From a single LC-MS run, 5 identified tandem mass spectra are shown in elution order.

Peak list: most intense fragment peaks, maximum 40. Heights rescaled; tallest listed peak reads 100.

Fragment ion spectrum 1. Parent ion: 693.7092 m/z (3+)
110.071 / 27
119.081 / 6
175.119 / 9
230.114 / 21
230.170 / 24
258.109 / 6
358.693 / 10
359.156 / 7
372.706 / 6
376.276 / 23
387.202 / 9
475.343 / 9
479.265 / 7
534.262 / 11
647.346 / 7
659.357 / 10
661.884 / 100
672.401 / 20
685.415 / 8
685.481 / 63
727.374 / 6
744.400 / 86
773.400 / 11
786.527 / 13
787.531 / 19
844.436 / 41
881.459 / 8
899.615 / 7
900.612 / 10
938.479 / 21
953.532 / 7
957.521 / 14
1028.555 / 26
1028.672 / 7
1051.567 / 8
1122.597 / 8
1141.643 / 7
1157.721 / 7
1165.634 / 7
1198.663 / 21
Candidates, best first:
  (+229.16)-TNVN(+0.98)GGAIALGHPLGGSGTR | 85%
  (+229.16)-TN(+0.98)VNGGAIALGHPLGGSGTR | 15%
The site of the modification is ambiguous.
Elemental formula: C85[13C]4H148N27[15N]O29
Precursor mass error: -0.7 ppm
Protein: Acetyl-CoA acyltransferase 2 (ACAA2, A0ABI7Y556)
Position in protein: 341-360
Taxon: Felis catus
Neutral mass: 2078.106 Da
Identified fragments (best match): H immonium = 110.071, y1 = 175.119, intact tag = 230.170, y8++ = 372.706, y6 = 534.262, y7 = 647.346, b4 = 659.357, y8-NH3 = 727.374, y8 = 744.400, b6 = 773.400, b7 = 844.436, y9 = 881.459, y10 = 938.479, b8 = 957.521, b9 = 1028.555, y11 = 1051.567, y12 = 1122.597, b10 = 1141.643, b11 = 1198.663

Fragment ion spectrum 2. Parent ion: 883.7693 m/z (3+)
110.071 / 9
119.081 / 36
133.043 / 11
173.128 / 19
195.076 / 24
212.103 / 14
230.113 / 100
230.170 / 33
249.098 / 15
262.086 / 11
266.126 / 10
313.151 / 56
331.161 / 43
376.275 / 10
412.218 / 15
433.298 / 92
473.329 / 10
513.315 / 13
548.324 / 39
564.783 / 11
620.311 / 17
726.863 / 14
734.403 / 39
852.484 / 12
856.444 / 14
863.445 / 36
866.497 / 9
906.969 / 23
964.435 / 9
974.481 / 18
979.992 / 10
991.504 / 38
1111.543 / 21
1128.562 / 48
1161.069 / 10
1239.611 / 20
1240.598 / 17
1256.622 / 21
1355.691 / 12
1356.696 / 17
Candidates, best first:
  TQTVC(+57.02)TFTNGALVQHQEWDGK(+229.16) | 99%
Elemental formula: C112[13C]4H178N31[15N]O37S
Precursor mass error: +0.2 ppm
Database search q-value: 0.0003
Neutral mass: 2648.286 Da
Identified fragments: H immonium = 110.071, C(cam) immonium = 133.043, b2-H2O = 212.103, b2 = 230.113, intact tag = 230.170, int(C(+57.02)T) = 262.086, int(QH) = 266.126, b3-H2O = 313.151, b3 = 331.161, y1 = 376.275, b4-H2O = 412.218, y2 = 433.298, y3 = 548.324, y7++ = 564.783, y4 = 734.403, y5 = 863.445, y6-NH3 = 974.481, y15++ = 979.992, y6 = 991.504, y7-NH3 = 1111.543, y7 = 1128.562, y8 = 1256.622, y9 = 1355.691, y9 M+1 = 1356.696

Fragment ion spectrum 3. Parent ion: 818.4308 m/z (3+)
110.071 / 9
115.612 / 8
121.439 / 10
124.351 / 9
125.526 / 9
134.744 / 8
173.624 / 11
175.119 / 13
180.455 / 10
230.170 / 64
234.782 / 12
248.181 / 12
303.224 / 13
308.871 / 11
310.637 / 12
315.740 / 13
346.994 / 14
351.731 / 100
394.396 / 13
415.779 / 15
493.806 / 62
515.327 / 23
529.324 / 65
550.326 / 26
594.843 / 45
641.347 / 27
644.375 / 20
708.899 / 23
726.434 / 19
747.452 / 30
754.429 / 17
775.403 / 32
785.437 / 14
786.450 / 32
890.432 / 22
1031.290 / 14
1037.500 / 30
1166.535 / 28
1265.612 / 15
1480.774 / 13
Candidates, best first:
  (+229.16)-K(+229.16)N(+0.98)GVQAMVEFDSVQSAQR | 99%
Elemental formula: C99[13C]8H175N27[15N]2O34S
Precursor mass error: -3.3 ppm
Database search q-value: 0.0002
Protein: RRM domain-containing protein (HNRNPL, A0ABI8AAC1)
Position in protein: 228-245
Taxon: Felis catus
Neutral mass: 2452.271 Da
Identified fragments: y1 = 175.119, intact tag = 230.170, b2++ = 351.731, b5++ = 493.806, b6++ = 529.324, b7++ = 594.843, b8++ = 644.375, b9++ = 708.899, y7 = 775.403, y8 = 890.432, y9 = 1037.500, y10 = 1166.535, y11 = 1265.612

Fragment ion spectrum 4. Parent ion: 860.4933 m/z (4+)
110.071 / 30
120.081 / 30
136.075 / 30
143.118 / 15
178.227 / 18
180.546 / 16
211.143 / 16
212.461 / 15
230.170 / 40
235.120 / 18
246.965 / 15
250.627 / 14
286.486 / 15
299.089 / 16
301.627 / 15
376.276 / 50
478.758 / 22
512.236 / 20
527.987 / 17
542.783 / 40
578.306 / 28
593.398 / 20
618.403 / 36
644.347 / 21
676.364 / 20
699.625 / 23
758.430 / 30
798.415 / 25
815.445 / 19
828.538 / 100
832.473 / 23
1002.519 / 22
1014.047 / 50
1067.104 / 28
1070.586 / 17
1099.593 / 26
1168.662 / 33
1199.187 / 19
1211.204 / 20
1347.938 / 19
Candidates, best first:
  (+229.16)-LHITDM(+15.99)VLPHLPGLEDLGIQATPLELK(+229.16) with an M+1 precursor | 90%
Elemental formula: C151[13C]8H263N35[15N]2O44S
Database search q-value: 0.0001
Protein: NADH dehydrogenase [ubiquinone] 1 alpha subcomplex subunit 9, mitochondrial (NDUFA9, A0ABI7ZGA4)
Position in protein: 328-354
Taxon: Felis catus
Neutral mass: 3437.944 Da (M+1 peak)
Identified fragments: H immonium = 110.071, intact tag = 230.170, y1 = 376.276, b6++ = 478.758, int(PGLED) = 512.236, b3 = 593.398, y3 = 618.403, b16+++ = 676.364, b11++ = 758.430, y5 = 828.538, b16++ = 1014.047, b17++ = 1070.586, b8 = 1168.662

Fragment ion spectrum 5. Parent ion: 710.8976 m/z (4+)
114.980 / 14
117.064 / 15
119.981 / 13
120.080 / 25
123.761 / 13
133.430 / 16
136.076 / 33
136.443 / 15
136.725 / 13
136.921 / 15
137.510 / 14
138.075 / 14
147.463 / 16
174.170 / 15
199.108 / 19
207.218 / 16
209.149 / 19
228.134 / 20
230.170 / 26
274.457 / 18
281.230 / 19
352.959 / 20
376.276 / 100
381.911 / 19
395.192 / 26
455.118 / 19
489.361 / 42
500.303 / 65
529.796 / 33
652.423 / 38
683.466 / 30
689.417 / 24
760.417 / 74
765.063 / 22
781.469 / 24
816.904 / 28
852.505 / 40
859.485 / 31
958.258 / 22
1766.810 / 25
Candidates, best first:
  (+229.16)-AGAAPYVQAFDSLLTGPVAEYLK(+229.16) with an M+1 precursor | 90%
Elemental formula: C127[13C]8H209N27[15N]2O37
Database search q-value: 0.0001
Protein: Adenylyl cyclase-associated protein (CAP1, A0ABI8AJ08)
Position in protein: 42-64
Taxon: Felis catus
Neutral mass: 2839.561 Da (M+1 peak)
Identified fragments: F immonium = 120.080, Y immonium = 136.076, int(VQ) = 228.134, intact tag = 230.170, y1 = 376.276, y2 = 489.361, b4 = 500.303, y3 = 652.423, b6 = 760.417, y4 = 781.469, y5 = 852.505, b7 = 859.485

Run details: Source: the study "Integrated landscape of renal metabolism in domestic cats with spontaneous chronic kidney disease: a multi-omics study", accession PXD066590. Sample source (organism): Felis catus. Experimental condition: material: kidney medulla. Protease for the digest: trypsin. Acquisition was done on Orbitrap Fusion Lumos.